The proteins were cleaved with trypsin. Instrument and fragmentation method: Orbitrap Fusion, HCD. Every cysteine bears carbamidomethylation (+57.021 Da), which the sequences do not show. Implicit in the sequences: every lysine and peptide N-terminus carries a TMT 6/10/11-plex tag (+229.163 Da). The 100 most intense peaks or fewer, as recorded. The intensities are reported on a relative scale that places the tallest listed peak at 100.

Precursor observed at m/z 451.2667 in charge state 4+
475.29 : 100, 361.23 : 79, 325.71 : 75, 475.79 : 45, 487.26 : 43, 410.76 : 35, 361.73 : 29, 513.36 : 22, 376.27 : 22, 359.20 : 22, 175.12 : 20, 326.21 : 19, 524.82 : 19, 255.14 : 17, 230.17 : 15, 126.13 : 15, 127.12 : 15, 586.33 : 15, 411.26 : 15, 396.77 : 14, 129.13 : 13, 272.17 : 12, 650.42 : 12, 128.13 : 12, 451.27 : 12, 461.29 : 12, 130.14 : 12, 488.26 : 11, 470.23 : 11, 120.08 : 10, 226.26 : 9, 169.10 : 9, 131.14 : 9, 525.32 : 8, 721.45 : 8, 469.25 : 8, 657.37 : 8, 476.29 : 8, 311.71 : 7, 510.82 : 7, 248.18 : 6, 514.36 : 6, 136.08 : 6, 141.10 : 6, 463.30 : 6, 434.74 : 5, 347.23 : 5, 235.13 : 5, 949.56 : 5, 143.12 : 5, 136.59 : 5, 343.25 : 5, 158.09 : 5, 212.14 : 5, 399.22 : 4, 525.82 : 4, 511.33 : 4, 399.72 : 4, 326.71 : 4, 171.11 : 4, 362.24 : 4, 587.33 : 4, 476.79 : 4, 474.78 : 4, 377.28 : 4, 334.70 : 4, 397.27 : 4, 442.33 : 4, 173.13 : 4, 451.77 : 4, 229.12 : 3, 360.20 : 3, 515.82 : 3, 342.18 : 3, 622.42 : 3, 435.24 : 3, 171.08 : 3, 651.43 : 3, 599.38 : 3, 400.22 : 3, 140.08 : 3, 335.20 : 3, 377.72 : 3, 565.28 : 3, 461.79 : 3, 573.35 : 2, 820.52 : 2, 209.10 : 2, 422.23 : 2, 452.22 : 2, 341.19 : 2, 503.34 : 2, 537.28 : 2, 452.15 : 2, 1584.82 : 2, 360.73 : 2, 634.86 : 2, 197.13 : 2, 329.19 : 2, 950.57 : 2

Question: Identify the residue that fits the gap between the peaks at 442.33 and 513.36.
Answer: The match is alanine (A): gap 71.03, residue mass 71.04.

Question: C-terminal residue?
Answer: R (arginine).

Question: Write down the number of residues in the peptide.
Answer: Residue count: 15.

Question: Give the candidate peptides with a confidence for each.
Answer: IVAHAVEVPAVQSPR (secure, 99%)

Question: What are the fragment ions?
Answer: 175.12 -> y1 | 272.17 -> y2 | 136.59 -> y2++ | 359.20 -> y3 | 487.26 -> y4 | 586.33 -> y5 | 657.37 -> y6 | 377.72 -> y7++ | 343.25 -> b1 | 442.33 -> b2 | 513.36 -> b3 | 650.42 -> b4 | 325.71 -> b4++ | 721.45 -> b5 | 361.23 -> b5++ | 820.52 -> b6 | 410.76 -> b6++ | 949.56 -> b7 | 475.29 -> b7++ | 524.82 -> b8++ | 573.35 -> b9++ | 158.09 -> y1-NH3 | 255.14 -> y2-NH3 | 341.19 -> y3-H2O | 342.18 -> y3-NH3 | 469.25 -> y4-H2O | 470.23 -> y4-NH3 | 235.13 -> y4-H2O++ | 515.82 -> b8-H2O++ | 622.42 -> a4 | 451.27 -> p++++ | 141.10 -> internal-PA-CO | 143.12 -> internal-VA-CO | 169.10 -> internal-PA | 171.11 -> internal-VA | 197.13 -> internal-VP | 209.10 -> internal-AH | 229.12 -> internal-VE | 399.22 -> internal-AVEV | 230.17 -> intact tag | 126.13 -> reporter ion | 127.12 -> reporter ion | 128.13 -> reporter ion | 129.13 -> reporter ion | 130.14 -> reporter ion | 131.14 -> reporter ion | 326.21 -> b4++ isotope | 326.71 -> b4++ 2nd isotope | 360.20 -> y3 isotope | 361.73 -> b5++ isotope | 362.24 -> b5++ 2nd isotope | 411.26 -> b6++ isotope | 475.79 -> b7++ isotope | 476.29 -> b7++ 2nd isotope | 476.79 -> b7++ 3rd isotope | 488.26 -> y4 isotope | 514.36 -> b3 isotope | 525.32 -> b8++ isotope | 525.82 -> b8++ 2nd isotope | 587.33 -> y5 isotope | 651.43 -> b4 isotope | 950.57 -> b7 isotope

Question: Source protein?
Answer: Sororin (CDCA5, Q96FF9), residues 63 to 77.

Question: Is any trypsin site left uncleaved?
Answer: There are none.

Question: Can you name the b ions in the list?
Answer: b1, b2, b3, b4, b5, b6, b7, b8 and b9.

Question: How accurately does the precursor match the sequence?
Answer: Taking 451.2676 as the calculated m/z, the error equals -2.0 ppm.